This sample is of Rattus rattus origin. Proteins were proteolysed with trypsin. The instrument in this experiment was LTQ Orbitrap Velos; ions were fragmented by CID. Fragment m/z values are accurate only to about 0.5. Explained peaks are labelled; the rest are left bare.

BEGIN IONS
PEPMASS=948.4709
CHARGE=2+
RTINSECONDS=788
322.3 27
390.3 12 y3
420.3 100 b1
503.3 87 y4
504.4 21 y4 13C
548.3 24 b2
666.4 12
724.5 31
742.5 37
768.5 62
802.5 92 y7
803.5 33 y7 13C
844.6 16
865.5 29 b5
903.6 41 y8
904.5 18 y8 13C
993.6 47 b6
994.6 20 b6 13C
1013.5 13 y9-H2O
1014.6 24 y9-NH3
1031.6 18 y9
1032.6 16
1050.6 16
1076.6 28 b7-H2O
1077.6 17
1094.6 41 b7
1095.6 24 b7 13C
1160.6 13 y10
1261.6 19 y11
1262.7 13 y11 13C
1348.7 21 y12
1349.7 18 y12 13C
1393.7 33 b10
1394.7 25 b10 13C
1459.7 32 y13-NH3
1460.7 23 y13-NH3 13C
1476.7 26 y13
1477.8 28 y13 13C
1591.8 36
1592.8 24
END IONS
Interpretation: (+304.21)-DQSTEQTPSDLSQR
Estimated confidence: fairly high
PTMs: an iTRAQ 8-plex tag on the N-terminus
Chemical formula: C69[13C]7H126N23[15N]O32
Mass error: +5.1 ppm
Backbone bonds with an ion: 9 of 13
Neutral mass: 1894.927 Da
Stretches of unproven order: P8-D10, S12-R14